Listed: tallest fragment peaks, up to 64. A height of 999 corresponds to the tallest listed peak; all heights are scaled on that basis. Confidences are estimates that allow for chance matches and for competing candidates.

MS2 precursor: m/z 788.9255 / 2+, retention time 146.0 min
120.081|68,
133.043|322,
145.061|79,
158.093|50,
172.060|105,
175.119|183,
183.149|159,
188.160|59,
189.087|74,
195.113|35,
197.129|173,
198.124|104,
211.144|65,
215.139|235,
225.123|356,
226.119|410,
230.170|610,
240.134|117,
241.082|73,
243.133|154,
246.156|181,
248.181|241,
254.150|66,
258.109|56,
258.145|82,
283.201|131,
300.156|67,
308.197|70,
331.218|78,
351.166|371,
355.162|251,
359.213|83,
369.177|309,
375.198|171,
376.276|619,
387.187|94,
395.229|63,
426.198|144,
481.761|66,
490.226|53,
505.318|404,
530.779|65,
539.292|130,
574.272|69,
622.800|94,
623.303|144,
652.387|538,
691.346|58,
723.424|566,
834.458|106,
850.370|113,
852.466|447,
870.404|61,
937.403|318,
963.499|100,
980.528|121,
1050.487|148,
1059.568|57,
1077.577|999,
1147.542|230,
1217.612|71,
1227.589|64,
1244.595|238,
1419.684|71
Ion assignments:
| m/z | ion |
|---|---|
| 376.276 | y1 |
| 505.318 | y2 |
| 652.387 | y3 |
| 723.424 | y4 |
| 852.466 | y5 |
| 980.528 | y6 |
| 1077.577 | y7 |
| 539.292 | y7 2+ |
| 243.133 | b2 |
| 300.156 | b3 |
| 387.187 | b4 |
| 834.458 | y5-H2O |
| 963.499 | y6-NH3 |
| 481.761 | y6-H2O 2+ |
| 1059.568 | y7-H2O |
| 530.779 | y7-NH3 2+ |
| 225.123 | b2-H2O |
| 369.177 | b4-H2O |
| 215.139 | a2 |
| 145.061 | int(GS) |
| 183.149 | int(LP-CO) |
| 198.124 | int(PQ-CO) |
| 211.144 | int(LP) |
| 226.119 | int(PQ) |
| 240.134 | int(LGS-H2O) |
| 258.109 | int(QE) |
| 258.145 | int(LGS) |
| 355.162 | int(PQE) |
| 426.198 | int(PQEA) |
| 120.081 | imm. F |
| 230.170 | tag ion |
Best candidate: ELGSLPQEAFEK(+229.16)
Assignment confidence: confident
Monoisotopic mass: 1575.8347 Da
Error: +1.1 ppm
Protein: Structural maintenance of chromosomes protein 3 (SMC3, Q9UQE7)
Species: Homo sapiens
Neutral mass: 1575.836 Da
Residues the ladder does not order: E1-L2

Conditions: Biological source: Homo sapiens. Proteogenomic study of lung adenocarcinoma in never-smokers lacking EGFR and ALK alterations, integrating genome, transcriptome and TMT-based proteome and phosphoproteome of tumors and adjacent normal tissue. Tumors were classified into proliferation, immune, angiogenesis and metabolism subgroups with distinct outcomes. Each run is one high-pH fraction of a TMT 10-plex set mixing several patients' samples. For digestion, trypsin was used. Peptides were fragmented with HCD and the spectra were recorded on Q Exactive.